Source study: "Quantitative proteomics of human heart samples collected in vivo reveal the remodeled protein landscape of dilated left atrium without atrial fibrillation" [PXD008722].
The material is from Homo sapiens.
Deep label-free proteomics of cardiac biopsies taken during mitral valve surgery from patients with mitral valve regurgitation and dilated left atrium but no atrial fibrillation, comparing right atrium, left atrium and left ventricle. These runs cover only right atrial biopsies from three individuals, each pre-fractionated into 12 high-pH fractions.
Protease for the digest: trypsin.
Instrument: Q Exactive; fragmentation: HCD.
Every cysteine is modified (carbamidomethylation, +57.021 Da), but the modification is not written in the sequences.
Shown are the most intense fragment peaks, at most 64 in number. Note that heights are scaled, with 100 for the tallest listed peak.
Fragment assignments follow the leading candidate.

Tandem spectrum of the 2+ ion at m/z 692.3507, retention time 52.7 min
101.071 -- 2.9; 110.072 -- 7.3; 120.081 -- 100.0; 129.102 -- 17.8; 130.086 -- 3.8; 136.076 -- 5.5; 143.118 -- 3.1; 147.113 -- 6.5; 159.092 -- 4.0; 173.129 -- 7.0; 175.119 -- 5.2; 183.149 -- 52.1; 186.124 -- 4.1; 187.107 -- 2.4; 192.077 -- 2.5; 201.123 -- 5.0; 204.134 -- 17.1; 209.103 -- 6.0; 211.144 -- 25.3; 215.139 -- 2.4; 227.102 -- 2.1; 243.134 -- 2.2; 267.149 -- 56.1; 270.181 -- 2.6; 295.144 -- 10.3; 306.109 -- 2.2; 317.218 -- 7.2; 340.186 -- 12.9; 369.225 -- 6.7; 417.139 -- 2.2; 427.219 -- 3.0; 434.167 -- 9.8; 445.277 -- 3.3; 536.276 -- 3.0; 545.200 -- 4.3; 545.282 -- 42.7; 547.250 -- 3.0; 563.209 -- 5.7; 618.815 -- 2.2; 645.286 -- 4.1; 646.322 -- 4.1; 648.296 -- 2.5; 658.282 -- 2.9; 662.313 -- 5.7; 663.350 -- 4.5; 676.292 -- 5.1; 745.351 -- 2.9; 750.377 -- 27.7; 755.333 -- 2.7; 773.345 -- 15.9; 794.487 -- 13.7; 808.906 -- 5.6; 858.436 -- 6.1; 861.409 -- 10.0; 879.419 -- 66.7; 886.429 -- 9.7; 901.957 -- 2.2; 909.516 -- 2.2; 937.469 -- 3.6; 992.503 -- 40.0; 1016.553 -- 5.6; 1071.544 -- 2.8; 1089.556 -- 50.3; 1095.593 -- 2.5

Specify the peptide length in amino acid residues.
Its length is 11 residues.

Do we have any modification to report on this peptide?
Affirmative: dioxidation on W7.

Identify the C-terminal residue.
That is lysine (K).

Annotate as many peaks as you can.
y1 +K = 147.113, y2 +G = 204.134, y3 +I = 317.218, y4 +Q = 445.277, y5 +W[Dioxidation] = 663.350, y6 +S = 750.377, y7 +E = 879.419, y8 +L = 992.503, y9 +P = 1089.556, y9²⁺ = 545.282, y10²⁺ +F = 618.815, b2 +FF = 295.144, y1-H2O = 129.102, y1-NH3 = 130.086, y2-H2O = 186.124, y2-NH3 = 187.107, y5-NH3 = 646.322, y7-H2O = 861.409, y9-H2O = 1071.544, y9-H2O²⁺ = 536.276, a2 = 267.149, int(PL-CO) = 183.149, int(PL) = 211.144, int(LE-CO) = 215.139, int(LE) = 243.134, int(SW[Dioxidation]) = 306.109, int(PLE) = 340.186, int(PLES) = 427.219, int(SW[Dioxidation]Q) = 434.167, int(SW[Dioxidation]QI) = 547.250, int(ESW[Dioxidation]Q) = 563.209, int(PLESW[Dioxidation]) = 645.286, int(PLESW[Dioxidation]Q) = 773.345, immonium Q = 101.071, immonium F = 120.081, immonium W = 159.092

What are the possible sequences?
#1 FFPLESW[Dioxidation]QIGK 0.90

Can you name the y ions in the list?
y1, y2, y3, y4, y5, y6, y7, y8, y9 and y10.

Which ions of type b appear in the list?
b2.